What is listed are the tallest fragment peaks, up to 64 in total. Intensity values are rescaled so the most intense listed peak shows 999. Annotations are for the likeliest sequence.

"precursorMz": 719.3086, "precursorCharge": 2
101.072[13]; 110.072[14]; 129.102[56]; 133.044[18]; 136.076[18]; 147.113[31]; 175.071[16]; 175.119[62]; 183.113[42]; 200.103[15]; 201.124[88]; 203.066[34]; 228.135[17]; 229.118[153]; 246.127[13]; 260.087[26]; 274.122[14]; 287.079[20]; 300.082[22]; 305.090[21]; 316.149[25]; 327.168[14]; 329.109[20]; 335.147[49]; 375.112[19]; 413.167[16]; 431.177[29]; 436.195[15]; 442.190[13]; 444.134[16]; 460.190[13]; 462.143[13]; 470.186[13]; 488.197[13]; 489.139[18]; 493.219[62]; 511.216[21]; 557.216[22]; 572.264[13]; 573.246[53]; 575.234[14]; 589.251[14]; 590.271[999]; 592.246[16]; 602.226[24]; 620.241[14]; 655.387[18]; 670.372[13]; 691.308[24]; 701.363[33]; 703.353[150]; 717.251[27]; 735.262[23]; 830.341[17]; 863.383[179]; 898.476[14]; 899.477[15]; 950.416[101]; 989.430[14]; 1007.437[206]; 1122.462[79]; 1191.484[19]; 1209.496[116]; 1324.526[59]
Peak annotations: 133.044: imm. C(cam), 175.071: int. DS-CO, 175.119: y(1), 201.124: a(2), 203.066: int. DS, 229.118: b(2), 246.127: int. C(+57.02)L-CO, 260.087: int. SDG, 274.122: int. C(+57.02)L, 287.079: int. GSC(+57.02)-H2O, 305.090: int. GSC(+57.02), 316.149: b(3), 335.147: y(2), 375.112: int. DSDG, 413.167: b(4)-H2O, 431.177: b(4), 436.195: y(3), 470.186: b(5)-H2O, 488.197: b(5), 493.219: y(4), 557.216: b(6)-H2O, 572.264: y(5)-H2O, 573.246: y(5)-NH3, 575.234: b(6), 590.271: y(5), 703.353: y(6), 717.251: b(7)-H2O, 735.262: b(7), 830.341: b(8)-H2O, 863.383: y(7), 950.416: y(8), 989.430: y(9)-H2O, 1007.437: y(9), 1122.462: y(10), 1191.484: y(11)-H2O, 1209.496: y(11), 1324.526: y(12)
Interpretation: LDSDGSC(+57.02)LPGTC(+57.02)R - 99%
Modifications: carbamidomethylation on C7 and carbamidomethylation on C12 | Explained intensity: 84% | Source protein: Stabilin-2 (Stab2, Q8R4U0) | Protein positions: 810-822 | Species: Mus musculus | Order taken from the database: none

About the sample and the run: Species of origin: Mus musculus. Recorded for this sample: genotype: wild type; material: spleen; extract: integral membrane fraction (carbonate-extracted); time: adult. Digestion protease: trypsin.